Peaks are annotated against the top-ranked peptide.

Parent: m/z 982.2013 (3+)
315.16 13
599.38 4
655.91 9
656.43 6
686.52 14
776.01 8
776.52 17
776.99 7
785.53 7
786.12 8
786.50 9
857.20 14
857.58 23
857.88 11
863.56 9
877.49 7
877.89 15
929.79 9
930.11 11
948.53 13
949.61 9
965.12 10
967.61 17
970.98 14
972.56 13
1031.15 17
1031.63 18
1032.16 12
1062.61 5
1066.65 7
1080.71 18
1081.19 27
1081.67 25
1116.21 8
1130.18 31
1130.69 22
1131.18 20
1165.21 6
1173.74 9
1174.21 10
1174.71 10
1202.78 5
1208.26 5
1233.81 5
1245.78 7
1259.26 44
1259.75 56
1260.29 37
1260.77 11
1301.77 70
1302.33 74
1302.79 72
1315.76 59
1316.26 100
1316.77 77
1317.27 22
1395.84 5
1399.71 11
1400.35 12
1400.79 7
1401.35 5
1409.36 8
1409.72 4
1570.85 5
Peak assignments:
- y3, 315.16
- y6, 599.38
- y7, 686.52
- y8, 785.53
- y25+++, 857.20
- b8, 948.53
- b10, 1174.71
- b19++, 1031.15
- b20++, 1080.71
- b21++, 1130.18
- b22++, 1173.74
- b24++, 1259.26
- b25++, 1315.76
- b27++, 1399.71
- b18-H2O++, 972.56
- y16++ or b13++, 776.01
- b8 iso1, 949.61
Proposed sequence: IFDRETGEILYGRVPAGSVVVSGNLPAK
Confidence in the match: 90%
Other candidates: none found
Modified residues: none; Elemental formula: C132H214N36O40; Theoretical neutral mass: 2943.5818 Da; Error: +0.1 ppm; Explained intensity: 24%; Bond coverage: 10 of 27; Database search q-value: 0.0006; From protein: 2,3,4,5-tetrahydropyridine-2,6-dicarboxylate N-succinyltransferase (dapD, A0A1E7YQ17); Location: 214-241; Neutral mass: 2943.582 Da

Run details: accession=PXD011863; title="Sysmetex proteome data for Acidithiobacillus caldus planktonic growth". In terms of species, the sample is from Acidithiobacillus caldus. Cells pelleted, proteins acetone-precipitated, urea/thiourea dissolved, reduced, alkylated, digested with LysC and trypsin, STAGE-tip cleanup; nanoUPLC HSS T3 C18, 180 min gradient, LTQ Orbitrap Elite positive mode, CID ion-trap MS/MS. Proteolysis: trypsin. The spectra were recorded on LTQ Orbitrap Elite. The fragment scans are low resolution (about ±0.5 m/z).